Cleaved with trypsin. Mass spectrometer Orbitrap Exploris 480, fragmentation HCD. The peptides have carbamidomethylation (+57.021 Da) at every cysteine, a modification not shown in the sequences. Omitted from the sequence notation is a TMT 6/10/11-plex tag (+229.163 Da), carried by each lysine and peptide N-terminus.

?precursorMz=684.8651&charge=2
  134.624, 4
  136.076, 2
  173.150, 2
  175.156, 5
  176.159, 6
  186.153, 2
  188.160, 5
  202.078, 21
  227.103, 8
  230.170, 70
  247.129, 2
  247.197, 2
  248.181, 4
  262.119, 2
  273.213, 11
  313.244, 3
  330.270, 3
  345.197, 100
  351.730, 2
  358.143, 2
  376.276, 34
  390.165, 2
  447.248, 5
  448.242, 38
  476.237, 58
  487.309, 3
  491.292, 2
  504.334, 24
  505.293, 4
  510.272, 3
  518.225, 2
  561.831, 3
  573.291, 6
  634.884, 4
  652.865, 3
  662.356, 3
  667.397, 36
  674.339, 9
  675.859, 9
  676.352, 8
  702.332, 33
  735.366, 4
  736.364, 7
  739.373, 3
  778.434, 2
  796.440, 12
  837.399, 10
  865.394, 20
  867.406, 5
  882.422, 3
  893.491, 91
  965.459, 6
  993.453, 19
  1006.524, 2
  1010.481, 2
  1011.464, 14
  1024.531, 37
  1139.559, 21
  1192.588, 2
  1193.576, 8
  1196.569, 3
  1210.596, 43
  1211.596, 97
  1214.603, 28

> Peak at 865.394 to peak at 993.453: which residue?
The step is 128.059; glutamine (Q) has residue mass 128.059 and matches it.

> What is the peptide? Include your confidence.
DMPEYQK
Reliability: near certain
Alternatives: none

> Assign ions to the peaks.
345.197 -> b1, 893.491 -> y5, 230.170 -> whole tag, 476.237 -> b2, 448.242 -> a2, 1024.531 -> y6, 667.397 -> y3, 376.276 -> y1, 702.332 -> b4, 504.334 -> y2, 865.394 -> b5, 993.453 -> b6, 796.440 -> y4, 837.399 -> a5, 675.859 -> p-H2O²⁺, 674.339 -> a4, 227.103 -> int PE, 676.352 -> p-NH3²⁺, 573.291 -> b3, 965.459 -> a6, 447.248 -> y5²⁺, 487.309 -> y2-NH3, 518.225 -> int PEYQ, 136.076 -> immonium Y, 778.434 -> y4-H2O, 390.165 -> int PEY, 358.143 -> int MPE, 1006.524 -> y6-H2O

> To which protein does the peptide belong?
NADH-quinone oxidoreductase subunit B (nuoB, A0A0N0ZV60, Chryseobacterium indologenes), residues 171 to 177; number of other genes with the same peptide: 1.

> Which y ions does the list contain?
y1, y2, y3, y4, y5 and y6.

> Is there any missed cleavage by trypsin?
There are none.